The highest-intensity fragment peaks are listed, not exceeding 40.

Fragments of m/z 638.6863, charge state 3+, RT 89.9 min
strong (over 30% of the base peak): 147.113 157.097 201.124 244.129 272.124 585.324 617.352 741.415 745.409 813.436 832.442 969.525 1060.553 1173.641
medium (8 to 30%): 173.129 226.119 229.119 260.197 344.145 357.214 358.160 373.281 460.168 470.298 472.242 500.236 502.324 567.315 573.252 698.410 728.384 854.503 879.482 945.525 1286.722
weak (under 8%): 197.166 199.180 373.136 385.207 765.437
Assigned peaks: 147.113 -> y1, 157.097 -> b2, 173.129 -> int(LS-CO), 201.124 -> int(LS), 229.119 -> int(DL), 244.129 -> a3, 260.197 -> y2, 272.124 -> b3, 344.145 -> int(DLD), 357.214 -> a4, 358.160 -> int(DEL), 373.136 -> int(QDE), 373.281 -> y3, 385.207 -> b4, 460.168 -> int(SQDE), 470.298 -> int(LDKL), 472.242 -> a5, 500.236 -> b5, 502.324 -> y4, 585.324 -> b11++, 617.352 -> y5, 728.384 -> y6-NH3, 741.415 -> b7, 745.409 -> y6, 832.442 -> y7, 854.503 -> b8, 879.482 -> y15++, 945.525 -> y8, 969.525 -> b9, 1060.553 -> y9, 1173.641 -> y10, 1286.722 -> y11
Best hit: GVDLDKLLDLSQDELIK - 99%
Elemental formula: C84H144N20O30
Theoretical neutral mass: 1913.0357 Da
Bonds covered: 15 of 16
Source protein: 40S ribosomal protein S19 (PF3D7_1317800, C0H5C2)
Residues: 19-35
Taxon: Plasmodium falciparum

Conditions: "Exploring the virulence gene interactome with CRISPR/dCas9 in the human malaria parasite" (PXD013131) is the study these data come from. The sample material stems from Plasmodium falciparum 3D7. Sample details: strain: 3D7. Protease for the digest: trypsin. Mass spectrometer Q Exactive HF-X, fragmentation HCD.